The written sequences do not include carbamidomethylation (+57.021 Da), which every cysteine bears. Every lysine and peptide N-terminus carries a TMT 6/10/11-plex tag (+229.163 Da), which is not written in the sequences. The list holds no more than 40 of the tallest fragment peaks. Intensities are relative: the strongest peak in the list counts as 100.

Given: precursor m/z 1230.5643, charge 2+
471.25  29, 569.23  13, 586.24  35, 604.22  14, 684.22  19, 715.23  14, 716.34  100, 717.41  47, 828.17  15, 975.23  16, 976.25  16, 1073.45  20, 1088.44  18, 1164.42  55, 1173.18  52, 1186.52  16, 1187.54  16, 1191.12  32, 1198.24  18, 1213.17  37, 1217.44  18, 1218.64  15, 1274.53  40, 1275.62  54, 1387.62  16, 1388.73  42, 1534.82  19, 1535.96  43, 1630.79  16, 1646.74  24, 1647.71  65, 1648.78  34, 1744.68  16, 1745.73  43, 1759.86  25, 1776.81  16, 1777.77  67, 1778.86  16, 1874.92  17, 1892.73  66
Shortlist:
  GS(ph)DDELFLGGSNQDSVQGLGR (fairly confident, 90%)
Elemental formula: C96[13C]4H160N28[15N]O41P
Precursor mass error: -1.1 ppm
Intensity explained: 54%
Bonds covered: 7 of 20
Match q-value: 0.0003
Protein's organism: Homo sapiens
Precursor neutral mass: 2459.114 Da
Order not shown by the fragments: G1-D3, F7-L8, G10-D14, S15-R21
Matched peaks: 471.25 b3-H3PO4 | 569.23 b3 | 586.24 b4-H3PO4 | 684.22 b4 | 715.23 b5-H3PO4 | 716.34 y7 | 717.41 y7 isotope | 828.17 b6-H3PO4 | 975.23 b7-H3PO4 | 1073.45 y10 or b7 | 1088.44 b8-H3PO4 | 1186.52 b8 | 1217.44 y12 | 1218.64 y12 isotope | 1274.53 y13 | 1387.62 y14 or b11 | 1534.82 y15 | 1630.79 y16-NH3 | 1646.74 b14-H3PO4 | 1647.71 y16 | 1648.78 y16 isotope | 1744.68 b14 | 1759.86 y17-NH3 | 1776.81 y17 | 1874.92 y18-NH3

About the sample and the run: In terms of species, the sample is from Homo sapiens. Experimental condition: strain: HEK293T; material: cells; extract: phosphopeptide enrichment (Fe-NTA); fraction: 4. The proteins had been digested by trypsin. Measured on Orbitrap Fusion Lumos (CID). The fragment scans are low resolution (about ±0.5 m/z).